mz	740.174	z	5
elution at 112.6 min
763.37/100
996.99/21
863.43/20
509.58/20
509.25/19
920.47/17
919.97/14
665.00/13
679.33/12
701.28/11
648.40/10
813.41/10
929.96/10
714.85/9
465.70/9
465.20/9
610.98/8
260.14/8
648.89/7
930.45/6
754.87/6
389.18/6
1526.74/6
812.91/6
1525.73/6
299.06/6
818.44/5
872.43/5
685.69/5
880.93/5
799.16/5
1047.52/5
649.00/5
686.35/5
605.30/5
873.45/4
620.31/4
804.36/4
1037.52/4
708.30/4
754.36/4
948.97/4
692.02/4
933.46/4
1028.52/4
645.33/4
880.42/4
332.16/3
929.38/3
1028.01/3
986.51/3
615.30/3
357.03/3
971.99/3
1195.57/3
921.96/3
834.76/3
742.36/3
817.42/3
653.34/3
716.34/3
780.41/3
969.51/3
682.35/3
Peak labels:
ion	m/z
y(7)	818.44
y(8)	933.46
y(9)	1047.52
y(11)²⁺	679.33
y(12)²⁺	714.85
y(13)	1525.73
y(13)²⁺	763.37
y(13)³⁺	509.25
y(14)²⁺	812.91
y(15)²⁺	863.43
y(16)²⁺	919.97
y(17)²⁺	969.51
b(2)	260.14
b(3)	389.18
b(7)	804.36
b(16)²⁺	880.42
b(17)²⁺	929.96
b(17)³⁺	620.31
b(18)²⁺	986.51
y(13)-H2O²⁺	754.36
y(13)-NH3²⁺	754.87
b(19)-H2O²⁺	1028.01
b(19)-NH3²⁺	1028.52
internal PAY	332.16
internal PAYFND	708.30
y(13)³⁺ M+1	509.58
y(14)²⁺ M+1	813.41
y(16)²⁺ M+1	920.47
y(13) M+1	1526.74
Candidate: MKETAENYLGHTAKNAVITVPAYFNDSQRQATK
Probability: 90%
Mods: none; Calculated monoisotopic mass: 3695.8366 Da; Bond coverage: 13 of 32; Precursor neutral mass: 3695.834 Da; Residues whose order the peaks leave open: M1-K2, T4-N7, Y8-A16, Y23-F24, S27-K33

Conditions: The study's record names Homo sapiens and Mus musculus. Digestion was done with trypsin. Instrument of acquisition: Q Exactive.